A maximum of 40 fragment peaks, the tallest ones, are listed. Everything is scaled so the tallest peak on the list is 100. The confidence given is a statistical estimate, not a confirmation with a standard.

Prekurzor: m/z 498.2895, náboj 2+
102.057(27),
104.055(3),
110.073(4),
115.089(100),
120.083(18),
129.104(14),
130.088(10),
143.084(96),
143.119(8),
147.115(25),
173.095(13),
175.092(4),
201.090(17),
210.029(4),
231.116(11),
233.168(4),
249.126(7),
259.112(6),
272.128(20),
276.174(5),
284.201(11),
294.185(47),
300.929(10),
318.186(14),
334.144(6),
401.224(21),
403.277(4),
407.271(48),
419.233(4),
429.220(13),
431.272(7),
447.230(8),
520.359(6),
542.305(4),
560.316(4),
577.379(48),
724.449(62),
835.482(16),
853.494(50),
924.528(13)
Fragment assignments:
mz,ion
147.12,y(1)
294.19,y(2)
407.27,y(3)
520.36,y(4)
577.38,y(5)
724.45,y(6)
853.49,y(7)
924.53,y(8)
143.08,b(2)
272.13,b(3)
129.10,y(1)-H2O
130.09,y(1)-NH3
276.17,y(2)-H2O
835.48,y(7)-H2O
115.09,a(2)
173.10,int(AE-CO)
201.09,int(AE)
284.20,int(GIL)
318.19,int(FGI)
334.14,int(EFG)
431.27,int(FGIL)
447.23,int(EFGI)
102.06,imm. E
120.08,imm. F
Call: AAEFGILFK
Assignment confidence: 0.99
Molecular formula: C49H74N10O12 | Calculated mass: 994.5488 Da | Error: +15.7 ppm | Share of listed intensity explained: 86% | Bonds covered: 8 of 8 | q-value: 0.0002 | Observed mass: 994.564 Da

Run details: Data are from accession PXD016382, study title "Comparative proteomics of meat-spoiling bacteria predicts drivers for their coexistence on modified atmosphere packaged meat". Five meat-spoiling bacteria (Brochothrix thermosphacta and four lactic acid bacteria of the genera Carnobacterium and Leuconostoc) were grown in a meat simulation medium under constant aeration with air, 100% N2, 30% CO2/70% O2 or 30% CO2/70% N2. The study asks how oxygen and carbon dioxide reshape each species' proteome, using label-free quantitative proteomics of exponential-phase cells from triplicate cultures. Experimental condition: material: bacterial cells; medium: meat simulation medium; time: exponential growth phase. Proteins were proteolysed with trypsin. Precursors were fragmented using HCD; instrument: Q Exactive HF-X.